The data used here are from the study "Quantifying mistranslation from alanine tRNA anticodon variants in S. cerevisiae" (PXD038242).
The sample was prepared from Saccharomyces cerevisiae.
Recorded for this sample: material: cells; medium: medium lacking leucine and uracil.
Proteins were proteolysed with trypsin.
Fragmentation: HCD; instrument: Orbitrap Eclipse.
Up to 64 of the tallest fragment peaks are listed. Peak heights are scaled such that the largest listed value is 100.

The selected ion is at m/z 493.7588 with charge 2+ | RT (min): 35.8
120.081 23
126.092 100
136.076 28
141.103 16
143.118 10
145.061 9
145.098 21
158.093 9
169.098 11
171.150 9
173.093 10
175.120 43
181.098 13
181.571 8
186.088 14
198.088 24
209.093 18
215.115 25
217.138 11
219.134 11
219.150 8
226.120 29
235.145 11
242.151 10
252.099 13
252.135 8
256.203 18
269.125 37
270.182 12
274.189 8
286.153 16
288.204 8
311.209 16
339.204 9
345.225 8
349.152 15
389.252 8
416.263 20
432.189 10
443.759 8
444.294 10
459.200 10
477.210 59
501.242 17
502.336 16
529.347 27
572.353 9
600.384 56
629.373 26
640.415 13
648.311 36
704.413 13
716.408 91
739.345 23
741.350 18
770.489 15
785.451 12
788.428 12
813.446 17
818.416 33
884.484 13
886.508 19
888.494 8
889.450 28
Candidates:
* PAGIFGPGDR: very strong, 99%
Mods: none
Chemical formula: C44H67N13O13
Calculated monoisotopic mass: 985.4981 Da
Share of listed intensity explained: 22%
Observed mass: 985.503 Da
Order not fixed by the main ion series: G6-D9
Peaks accounted for: 175.12 -> y1; 501.24 -> y5; 648.31 -> y6; 818.42 -> y8; 889.45 -> y9; 169.10 -> b2; 226.12 -> b3; 339.20 -> b4; 158.09 -> y1-NH3; 141.10 -> a2; 311.21 -> a4; 242.15 -> internal AGI; 120.08 -> imm(F)